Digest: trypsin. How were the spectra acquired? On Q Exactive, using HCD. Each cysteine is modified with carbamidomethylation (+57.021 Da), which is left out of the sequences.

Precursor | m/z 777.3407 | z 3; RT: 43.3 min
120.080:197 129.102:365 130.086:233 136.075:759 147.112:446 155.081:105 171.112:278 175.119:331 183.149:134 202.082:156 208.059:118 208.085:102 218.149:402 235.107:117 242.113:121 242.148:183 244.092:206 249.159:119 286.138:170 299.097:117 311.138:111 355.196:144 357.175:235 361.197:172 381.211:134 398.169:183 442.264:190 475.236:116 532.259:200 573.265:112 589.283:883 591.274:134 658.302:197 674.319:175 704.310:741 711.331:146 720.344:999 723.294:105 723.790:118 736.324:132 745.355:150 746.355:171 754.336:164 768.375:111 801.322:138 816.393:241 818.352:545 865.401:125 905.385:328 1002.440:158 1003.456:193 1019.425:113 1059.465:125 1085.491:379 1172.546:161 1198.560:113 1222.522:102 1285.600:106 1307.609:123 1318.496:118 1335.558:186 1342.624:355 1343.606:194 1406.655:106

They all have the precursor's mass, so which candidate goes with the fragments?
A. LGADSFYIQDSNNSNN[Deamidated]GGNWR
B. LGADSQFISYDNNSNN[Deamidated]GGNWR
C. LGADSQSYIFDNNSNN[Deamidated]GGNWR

A - LGADSFYIQDSNNSNN[Deamidated]GGNWR. Matched fragment ions of the b and y series: 14 for A, 12 for B and 12 for C.

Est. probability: 99%
Explained peaks:
| m/z | ion |
|---|---|
| 589.283 | y5 |
| 136.075 | imm. Y |
| 704.310 | y6 |
| 818.352 | y7 |
| 175.119 | y1 |
| 905.385 | y8 |
| 171.112 | b2 |
| 357.175 | b4 |
| 244.092 | int(QD) |
| 532.259 | y4 |
| 120.080 | imm. F |
| 242.148 | b3 |
| 398.169 | int(SFY) |
| 361.197 | y2 |
| 754.336 | b7 |
| 202.082 | int(SN) |
| 801.322 | y7-NH3 |
| 591.274 | b6 |
| 736.324 | b7-H2O |
| 1318.496 | y12-NH3 |
| 723.790 | y13-NH3++ |
| 235.107 | int(SF) |
| 475.236 | y3 |
| 1019.425 | y9 |
| 573.265 | b6-H2O |
| 311.138 | int(FY) |
| 723.294 | y13-H2O++ |